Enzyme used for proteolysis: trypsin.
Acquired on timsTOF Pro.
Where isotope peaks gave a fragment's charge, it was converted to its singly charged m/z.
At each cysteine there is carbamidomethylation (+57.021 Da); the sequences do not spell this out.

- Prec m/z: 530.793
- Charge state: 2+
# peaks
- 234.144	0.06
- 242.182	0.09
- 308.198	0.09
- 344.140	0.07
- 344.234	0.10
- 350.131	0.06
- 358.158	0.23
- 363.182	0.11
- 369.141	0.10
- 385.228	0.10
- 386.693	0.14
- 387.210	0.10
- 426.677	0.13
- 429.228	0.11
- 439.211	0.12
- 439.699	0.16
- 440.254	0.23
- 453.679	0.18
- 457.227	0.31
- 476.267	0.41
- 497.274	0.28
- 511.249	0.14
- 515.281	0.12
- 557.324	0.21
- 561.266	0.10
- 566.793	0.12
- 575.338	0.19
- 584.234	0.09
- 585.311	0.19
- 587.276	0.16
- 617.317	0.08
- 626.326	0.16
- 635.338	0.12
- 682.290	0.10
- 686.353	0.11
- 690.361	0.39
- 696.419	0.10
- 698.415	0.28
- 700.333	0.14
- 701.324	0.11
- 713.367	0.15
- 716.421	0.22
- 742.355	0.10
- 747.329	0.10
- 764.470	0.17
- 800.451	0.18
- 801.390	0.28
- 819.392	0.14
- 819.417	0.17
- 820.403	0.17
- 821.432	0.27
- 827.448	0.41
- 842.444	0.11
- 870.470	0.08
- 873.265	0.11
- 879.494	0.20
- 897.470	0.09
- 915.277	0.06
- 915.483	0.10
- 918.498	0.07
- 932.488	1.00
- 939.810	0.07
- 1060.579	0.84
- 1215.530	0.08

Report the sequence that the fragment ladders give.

For precursor m/z 530.793 and charge 2+: neutral mass 1059.571 Da.

y series, reading in from the C-terminus, initial value water plus a proton (19.018):
y2 234.144: +215.126 = a gap consistent with K + S
y3 363.182: +129.038 = E
y4 476.267: +113.085 = L/I
y5 575.338: +99.071 = V
y6 690.361: +115.023 = D
y7 819.417: +129.056 = E
y8 932.488: +113.071 = L/I
Interval from the last y ion to the full peptide (MH+): 128.09 = K

b series from the N-terminal end, starting value H+ (1.007):
b2 242.182: +241.175 = a gap consistent with K + L/I
b? 698.415: +456.233 = an open gap
b? 827.448: +129.033 = E
Final b -> MH+ less water: 215.12 = a gap consistent with K + S

Sequence with mass gaps: KLEDVLE<gap 215.126>. I and L are not distinguished.

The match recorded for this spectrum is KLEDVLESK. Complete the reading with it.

SK accounts for the 215.126 gap (calc. 215.127).
Total: 1059.581 Da calculated, 1059.571 Da from the precursor.

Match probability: 99%
Ion assignments: y8 (932.488); precursor (1060.579); b7 (827.448); y4 (476.267); y6 (690.361); int(LEDV) (457.227); b6 (698.415); y7-H2O (801.390); int(LED) (358.158); y5-H2O (557.324); y5 (575.338); y7 (819.417); y3 (363.182); y8-NH3 (915.483); b2 (242.182); b8-NH3 (897.470); y2 (234.144)